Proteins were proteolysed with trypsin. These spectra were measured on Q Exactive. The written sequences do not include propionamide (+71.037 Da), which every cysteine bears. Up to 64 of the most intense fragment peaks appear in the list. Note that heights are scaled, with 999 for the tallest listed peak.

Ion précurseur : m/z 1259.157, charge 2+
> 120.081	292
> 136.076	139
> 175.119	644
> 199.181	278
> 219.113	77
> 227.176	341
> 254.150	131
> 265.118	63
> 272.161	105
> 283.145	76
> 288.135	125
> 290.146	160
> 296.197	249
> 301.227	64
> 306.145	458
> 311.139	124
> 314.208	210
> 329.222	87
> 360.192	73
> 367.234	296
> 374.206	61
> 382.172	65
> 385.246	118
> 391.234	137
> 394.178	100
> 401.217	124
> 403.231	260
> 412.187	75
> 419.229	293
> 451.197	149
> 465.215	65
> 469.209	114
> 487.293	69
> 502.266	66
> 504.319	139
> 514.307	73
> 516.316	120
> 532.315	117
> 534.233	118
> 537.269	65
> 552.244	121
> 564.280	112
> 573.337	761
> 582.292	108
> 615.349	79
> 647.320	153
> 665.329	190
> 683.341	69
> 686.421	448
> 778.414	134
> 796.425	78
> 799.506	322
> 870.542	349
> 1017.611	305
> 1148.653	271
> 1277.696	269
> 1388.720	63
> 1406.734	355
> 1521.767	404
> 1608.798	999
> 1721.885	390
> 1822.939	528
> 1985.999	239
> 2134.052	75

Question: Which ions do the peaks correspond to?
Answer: 175.119 -> y1, 290.146 -> y2, 403.231 -> y3, 516.316 -> y4, 573.337 -> y5, 686.421 -> y6, 799.506 -> y7, 870.542 -> y8, 1017.611 -> y9, 1148.653 -> y10, 1277.696 -> y11, 1406.734 -> y12, 1521.767 -> y13, 1608.798 -> y14, 1721.885 -> y15, 1822.939 -> y16, 1985.999 -> y17, 227.176 -> b2, 314.208 -> b3, 385.246 -> b4, 532.315 -> b5, 796.425 -> b7, 1388.720 -> y12-H2O, 296.197 -> b3-H2O, 367.234 -> b4-H2O, 514.307 -> b5-H2O, 778.414 -> b7-H2O, 199.181 -> a2, 504.319 -> a5, 219.113 -> internal AF, 254.150 -> internal LSA-H2O, 265.118 -> internal YT, 272.161 -> internal LSA, 283.145 -> internal FY-CO, 288.135 -> internal SAF-H2O, 306.145 -> internal SAF, 311.139 -> internal FY, 394.178 -> internal FYT-H2O, 412.187 -> internal FYT, 419.229 -> internal LSAF, 469.209 -> internal SAFY, 120.081 -> immonium F, 136.076 -> immonium Y

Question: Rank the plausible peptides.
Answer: LLSAFYTLSDEEMFALLGLLDR, firm

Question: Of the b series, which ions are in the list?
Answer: b2, b3, b4, b5 and b7.

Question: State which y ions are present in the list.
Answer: y1, y2, y3, y4, y5, y6, y7, y8, y9, y10, y11, y12, y13, y14, y15, y16 and y17.

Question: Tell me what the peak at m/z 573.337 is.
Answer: At m/z 573.337 the ion is y5, which denotes the last 5 residues (GLLDR), charge 1+.